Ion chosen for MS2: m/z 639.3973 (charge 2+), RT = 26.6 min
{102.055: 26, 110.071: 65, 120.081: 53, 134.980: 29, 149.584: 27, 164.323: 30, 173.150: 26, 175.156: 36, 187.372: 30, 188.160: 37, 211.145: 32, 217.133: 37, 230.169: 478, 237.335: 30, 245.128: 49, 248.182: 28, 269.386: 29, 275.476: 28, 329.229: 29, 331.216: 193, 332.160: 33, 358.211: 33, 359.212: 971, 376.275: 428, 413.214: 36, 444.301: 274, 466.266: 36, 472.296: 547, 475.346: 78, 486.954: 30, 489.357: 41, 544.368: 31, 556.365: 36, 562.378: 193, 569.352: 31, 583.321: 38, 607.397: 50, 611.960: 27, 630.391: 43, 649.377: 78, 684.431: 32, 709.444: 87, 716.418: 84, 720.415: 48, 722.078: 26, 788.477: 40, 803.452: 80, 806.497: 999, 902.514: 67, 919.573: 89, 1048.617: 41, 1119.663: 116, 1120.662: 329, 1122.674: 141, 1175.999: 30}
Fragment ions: [(376.275, "y1 +K(tmt)"), (475.346, "y2 +V"), (562.378, "y3 +S"), (709.444, "y4 +F"), (806.497, "y5 +P"), (919.573, "y6 +I"), (359.212, "b1 +(tmt)-E"), (472.296, "b2 +I"), (569.352, "b3 +P"), (716.418, "b4 +F"), (803.452, "b5 +S"), (902.514, "b6 +V"), (544.368, "y3-H2O"), (788.477, "y5-H2O"), (331.216, "a1"), (444.301, "a2"), (630.391, "p-H2O++"), (211.145, "internal-IP"), (217.133, "internal-PF-CO"), (245.128, "internal-PF"), (332.160, "internal-PFS"), (358.211, "internal-IPF"), (102.055, "immonium E"), (120.081, "immonium F"), (230.169, "intact tag")]
Suggested sequence: (tmt)-EIPFSVK(tmt)
Certainty: secure, 99%
Modified residues: a TMT 6/10/11-plex tag on the N-terminus and a TMT 6/10/11-plex tag on K7 | Chemical formula: C55[13C]8H102N10[15N]2O15 | Precursor mass error: +0.3 ppm | Intensity explained: 76% | Bonds covered: 6 of 6 | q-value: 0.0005 | Neutral mass: 1276.780 Da | Stretches of unproven order: none

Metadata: The analysed material came from Gallus gallus. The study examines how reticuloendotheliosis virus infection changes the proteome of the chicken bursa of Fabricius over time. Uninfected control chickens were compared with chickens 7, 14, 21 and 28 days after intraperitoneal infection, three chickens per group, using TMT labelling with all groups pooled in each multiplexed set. Experimental condition: strain: specific-pathogen-free chicken; material: bursa of Fabricius; fraction: 8. Digestion of the proteins employed trypsin. Fragmentation was carried out by HCD, with Q Exactive Plus as the instrument.